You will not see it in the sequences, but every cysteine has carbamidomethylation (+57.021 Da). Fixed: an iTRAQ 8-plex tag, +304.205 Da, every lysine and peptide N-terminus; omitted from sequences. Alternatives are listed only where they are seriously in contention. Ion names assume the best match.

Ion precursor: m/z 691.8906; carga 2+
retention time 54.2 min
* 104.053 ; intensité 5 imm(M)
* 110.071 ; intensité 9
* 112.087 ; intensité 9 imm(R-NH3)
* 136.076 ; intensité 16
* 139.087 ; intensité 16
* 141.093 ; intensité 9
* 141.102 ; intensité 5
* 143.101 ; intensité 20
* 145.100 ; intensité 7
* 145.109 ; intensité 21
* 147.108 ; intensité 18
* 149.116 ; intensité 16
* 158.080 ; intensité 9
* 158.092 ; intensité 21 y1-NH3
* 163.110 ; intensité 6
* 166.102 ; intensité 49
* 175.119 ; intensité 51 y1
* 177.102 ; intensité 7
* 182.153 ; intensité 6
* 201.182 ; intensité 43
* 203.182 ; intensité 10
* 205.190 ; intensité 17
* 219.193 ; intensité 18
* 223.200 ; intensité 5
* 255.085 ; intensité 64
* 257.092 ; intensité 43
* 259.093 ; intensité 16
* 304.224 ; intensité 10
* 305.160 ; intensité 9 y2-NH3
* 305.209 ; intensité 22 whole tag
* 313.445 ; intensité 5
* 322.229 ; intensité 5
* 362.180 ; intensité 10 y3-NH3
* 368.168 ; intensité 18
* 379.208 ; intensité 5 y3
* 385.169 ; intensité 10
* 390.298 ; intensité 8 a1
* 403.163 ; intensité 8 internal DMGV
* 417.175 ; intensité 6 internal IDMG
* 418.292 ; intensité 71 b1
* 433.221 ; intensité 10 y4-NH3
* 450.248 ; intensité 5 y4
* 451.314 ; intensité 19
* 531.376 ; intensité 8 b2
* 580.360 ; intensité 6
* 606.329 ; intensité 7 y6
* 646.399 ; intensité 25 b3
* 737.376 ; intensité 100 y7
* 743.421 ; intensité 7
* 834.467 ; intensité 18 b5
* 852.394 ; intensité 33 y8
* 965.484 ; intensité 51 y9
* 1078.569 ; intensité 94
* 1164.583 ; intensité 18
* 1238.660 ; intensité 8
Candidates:
1. LIDMGVAGFR	almost certain, 99%
Modified residues: only the fixed ones
Bond coverage: 8 of 9
Neutral mass: 1381.767 Da
Stretches of unproven order: G8-F9

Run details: Peptides were generated by digestion with trypsin. Measurements were performed with Q Exactive as the instrument.